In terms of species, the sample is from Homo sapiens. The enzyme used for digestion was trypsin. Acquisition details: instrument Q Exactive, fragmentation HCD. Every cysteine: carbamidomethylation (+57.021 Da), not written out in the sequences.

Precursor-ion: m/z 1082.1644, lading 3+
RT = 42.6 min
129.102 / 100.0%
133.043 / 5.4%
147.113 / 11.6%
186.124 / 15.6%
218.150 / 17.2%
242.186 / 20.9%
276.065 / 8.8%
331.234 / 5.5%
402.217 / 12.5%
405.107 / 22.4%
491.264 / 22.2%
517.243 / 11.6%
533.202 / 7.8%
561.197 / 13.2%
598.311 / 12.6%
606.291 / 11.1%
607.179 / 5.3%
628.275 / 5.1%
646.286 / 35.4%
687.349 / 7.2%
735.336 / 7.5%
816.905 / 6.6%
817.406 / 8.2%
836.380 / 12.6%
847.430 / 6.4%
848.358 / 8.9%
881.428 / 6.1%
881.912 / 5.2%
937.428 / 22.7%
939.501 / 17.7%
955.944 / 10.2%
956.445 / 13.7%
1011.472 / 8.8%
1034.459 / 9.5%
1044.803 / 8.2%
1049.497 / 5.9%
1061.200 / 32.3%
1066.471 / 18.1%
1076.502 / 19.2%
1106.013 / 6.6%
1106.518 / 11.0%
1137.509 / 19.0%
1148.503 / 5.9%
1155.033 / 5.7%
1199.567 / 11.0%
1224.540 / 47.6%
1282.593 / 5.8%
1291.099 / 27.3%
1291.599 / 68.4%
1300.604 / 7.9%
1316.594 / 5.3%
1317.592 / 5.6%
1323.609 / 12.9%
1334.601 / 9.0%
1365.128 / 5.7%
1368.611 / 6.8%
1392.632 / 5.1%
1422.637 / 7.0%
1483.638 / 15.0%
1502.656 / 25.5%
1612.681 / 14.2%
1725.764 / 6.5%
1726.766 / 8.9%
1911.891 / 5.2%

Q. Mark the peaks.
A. 129.10 -> y1-H2O; 133.04 -> imm. C(cam); 147.11 -> y1; 186.12 -> internal-GK; 218.15 -> y2; 242.19 -> b2; 276.07 -> internal-CD; 331.23 -> y3; 402.22 -> b3; 405.11 -> internal-CDE; 491.26 -> y4; 517.24 -> b4; 533.20 -> internal-KCDE; 606.29 -> y5; 607.18 -> internal-CDEW(ox); 628.28 -> b5-H2O; 646.29 -> b5; 735.34 -> y6; 816.91 -> b14(2+); 817.41 -> b14(2+)+i; 836.38 -> y7; 848.36 -> b6; 881.43 -> b15(2+); 937.43 -> y8; 955.94 -> y17(2+); 956.45 -> y17(2+)+i; 1034.46 -> b8; 1066.47 -> y9; 1106.01 -> y20(2+); 1106.52 -> y20(2+)+i; 1137.51 -> y10; 1148.50 -> b9; 1224.54 -> y11; 1291.10 -> y23-H2O(2+); 1291.60 -> y23-NH3(2+); 1316.59 -> b11-H2O; 1317.59 -> b11-H2O+i; 1323.61 -> y12; 1334.60 -> b11; 1368.61 -> b24-H2O(2+); 1483.64 -> y13; 1612.68 -> y14; 1725.76 -> y15; 1726.77 -> y15+i

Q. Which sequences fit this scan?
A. LKCDEW(ox)SVNSVGKIECVSAETTEDCIAK
Confidence: 0.90

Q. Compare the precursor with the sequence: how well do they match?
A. The expected m/z is 1082.1651, making the error -0.6 ppm.

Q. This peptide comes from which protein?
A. Serotransferrin (TF, P02787), residues 372 to 399.

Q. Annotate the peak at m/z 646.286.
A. That peak, m/z 646.286, is b5: the first 5 residues (LKCDE), charge 1+.